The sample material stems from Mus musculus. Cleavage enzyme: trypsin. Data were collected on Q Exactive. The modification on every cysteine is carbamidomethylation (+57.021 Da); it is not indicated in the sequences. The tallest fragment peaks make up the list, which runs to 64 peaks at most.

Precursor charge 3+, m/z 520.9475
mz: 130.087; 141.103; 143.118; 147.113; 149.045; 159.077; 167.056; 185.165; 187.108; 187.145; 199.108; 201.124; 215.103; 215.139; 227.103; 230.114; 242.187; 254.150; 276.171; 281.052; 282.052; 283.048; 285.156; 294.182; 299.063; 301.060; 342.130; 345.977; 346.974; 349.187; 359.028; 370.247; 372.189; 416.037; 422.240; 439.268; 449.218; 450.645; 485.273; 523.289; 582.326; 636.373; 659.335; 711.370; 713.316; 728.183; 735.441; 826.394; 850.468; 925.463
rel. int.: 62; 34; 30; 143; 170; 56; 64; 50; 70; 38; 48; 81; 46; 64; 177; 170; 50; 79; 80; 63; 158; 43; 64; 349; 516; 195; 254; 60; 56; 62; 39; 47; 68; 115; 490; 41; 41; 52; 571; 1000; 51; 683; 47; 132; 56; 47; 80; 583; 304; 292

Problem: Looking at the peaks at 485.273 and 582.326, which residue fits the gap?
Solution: A difference of 97.053 is observed; it matches proline (P), residue mass 97.053.

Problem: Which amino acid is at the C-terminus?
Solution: Lysine (K)

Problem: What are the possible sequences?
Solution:
- LKGADPEDVITGAFK 99%

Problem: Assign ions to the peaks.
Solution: 523.289 y5+ | 636.373 y6+ | 826.394 b8+ | 485.273 b5+ | 422.240 y4+ | 294.182 y2+ | 850.468 y8+ | 925.463 b9+ | 342.130 DPE internal | 227.103 PE internal | 230.114 TGA internal | 147.113 y1+ | 711.370 b7+ | 276.171 y2-H2O+ | 735.441 y7+ | 187.108 DV-CO internal | 372.189 KGAD internal | 215.139 IT internal | 130.087 y1-NH3+ | 159.077 TG internal | 582.326 b6+ | 242.187 b2+ | 199.108 PE-CO internal | 370.247 b4+ | 215.103 DV internal | 187.145 IT-CO internal | 141.103 b3-H2O++

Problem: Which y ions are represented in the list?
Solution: y1, y2, y4, y5, y6, y7 and y8.

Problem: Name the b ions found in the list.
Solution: b2, b4, b5, b6, b7, b8 and b9.